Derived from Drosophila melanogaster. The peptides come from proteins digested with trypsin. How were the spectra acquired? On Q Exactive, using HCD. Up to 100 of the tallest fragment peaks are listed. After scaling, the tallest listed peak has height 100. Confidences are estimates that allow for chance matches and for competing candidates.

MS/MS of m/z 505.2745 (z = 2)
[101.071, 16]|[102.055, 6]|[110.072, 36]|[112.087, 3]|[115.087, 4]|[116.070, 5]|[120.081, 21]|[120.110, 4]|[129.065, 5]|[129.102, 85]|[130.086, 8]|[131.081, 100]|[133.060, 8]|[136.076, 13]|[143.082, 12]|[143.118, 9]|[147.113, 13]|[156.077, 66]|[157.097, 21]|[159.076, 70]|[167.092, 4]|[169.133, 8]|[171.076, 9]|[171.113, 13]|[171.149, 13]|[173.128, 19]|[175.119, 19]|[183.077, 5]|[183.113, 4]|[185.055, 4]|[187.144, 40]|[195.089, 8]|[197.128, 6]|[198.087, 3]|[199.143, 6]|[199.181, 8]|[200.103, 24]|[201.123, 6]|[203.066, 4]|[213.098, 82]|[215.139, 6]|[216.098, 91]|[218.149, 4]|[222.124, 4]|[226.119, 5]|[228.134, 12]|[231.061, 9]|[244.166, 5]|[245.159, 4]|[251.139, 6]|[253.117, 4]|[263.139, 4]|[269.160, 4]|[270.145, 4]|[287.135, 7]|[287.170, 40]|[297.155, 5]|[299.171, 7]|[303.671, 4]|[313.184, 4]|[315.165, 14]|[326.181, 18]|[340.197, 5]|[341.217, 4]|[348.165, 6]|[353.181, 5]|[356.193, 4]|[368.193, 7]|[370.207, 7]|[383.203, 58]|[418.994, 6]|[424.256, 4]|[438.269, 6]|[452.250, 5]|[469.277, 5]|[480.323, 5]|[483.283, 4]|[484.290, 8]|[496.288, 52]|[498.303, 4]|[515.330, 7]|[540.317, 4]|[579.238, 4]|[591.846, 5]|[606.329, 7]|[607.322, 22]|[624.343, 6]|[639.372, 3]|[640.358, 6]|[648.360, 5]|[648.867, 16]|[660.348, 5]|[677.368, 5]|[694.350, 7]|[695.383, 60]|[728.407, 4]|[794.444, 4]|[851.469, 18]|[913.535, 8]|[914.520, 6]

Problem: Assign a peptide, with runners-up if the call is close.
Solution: SAGVAQLGLGH
Probability correct: 0.99
Next best: nothing close

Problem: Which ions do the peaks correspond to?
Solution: 101.071 Imm-Q | 110.072 Imm-H | 129.065 int(AG) | 129.102 int(GV-CO) | 131.081 a2 | 143.118 int(VA-CO) | 156.077 y1 | 157.097 int(GV) | 159.076 b2 | 171.113 int(VA) | 195.089 y2-H2O | 198.087 b3-H2O | 200.103 int(AQ) | 213.098 y2 | 216.098 b3 | 228.134 int(AGV) | 287.170 a4 | 297.155 b4-H2O | 299.171 int(VAQ) | 313.184 int(AQL) | 315.165 b4 | 326.181 y3 | 341.217 int(LGLG) | 356.193 int(GVAQ) | 368.193 b5-H2O | 370.207 int(AQLG) | 383.203 y4 | 496.288 y5 | 607.322 y6-NH3 | 624.343 y6 | 695.383 y7 | 794.444 y8 | 851.469 y9

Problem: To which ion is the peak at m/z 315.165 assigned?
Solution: The peak at m/z 315.165 belongs to b4, i.e. the first 4 residues (SAGV), charge 1+.

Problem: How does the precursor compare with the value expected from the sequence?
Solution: m/z (calc) = 505.2749; error = -0.8 ppm.

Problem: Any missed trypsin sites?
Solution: None.

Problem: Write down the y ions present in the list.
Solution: y1, y2, y3, y4, y5, y6, y7, y8 and y9.